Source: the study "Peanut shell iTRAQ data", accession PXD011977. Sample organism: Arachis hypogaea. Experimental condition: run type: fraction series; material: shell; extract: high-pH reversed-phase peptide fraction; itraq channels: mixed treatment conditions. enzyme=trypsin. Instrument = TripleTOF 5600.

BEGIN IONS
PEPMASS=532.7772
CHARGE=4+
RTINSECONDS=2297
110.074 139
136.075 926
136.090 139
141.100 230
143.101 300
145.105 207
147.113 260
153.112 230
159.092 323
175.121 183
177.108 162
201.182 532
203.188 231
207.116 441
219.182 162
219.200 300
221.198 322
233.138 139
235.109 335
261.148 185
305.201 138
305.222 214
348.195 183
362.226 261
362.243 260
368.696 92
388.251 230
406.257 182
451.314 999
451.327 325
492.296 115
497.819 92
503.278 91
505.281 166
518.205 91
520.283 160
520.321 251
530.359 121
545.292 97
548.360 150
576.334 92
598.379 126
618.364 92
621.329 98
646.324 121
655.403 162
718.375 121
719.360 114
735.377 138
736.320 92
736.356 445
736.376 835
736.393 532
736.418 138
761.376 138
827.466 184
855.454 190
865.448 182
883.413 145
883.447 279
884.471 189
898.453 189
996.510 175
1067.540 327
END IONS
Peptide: (itraq8)-TNTDFLAYAGDGFK(itraq8)
Certainty: 99%
PTMs: an iTRAQ 8-plex tag on the N-terminus and an iTRAQ 8-plex tag on K14 | Calculated monoisotopic mass: 2127.1098 Da | Backbone bonds with an ion: 9 of 13 | Taxon: Arachis hypogaea | Neutral mass: 2127.080 Da | Residues whose order the peaks leave open: N2-D4, Y8-A9, G10-D11
Assignments:
451.314	y(1)
136.075	immonium Y
736.376	b(4)
1067.540	b(7)
883.447	b(5)
827.466	y(5)
865.448	b(5)-18
406.257	b(1)
996.510	b(6)
655.403	y(3)
598.379	y(2)
718.375	b(4)-18
492.296	a(2)
719.360	b(4)-17
503.278	b(2)-17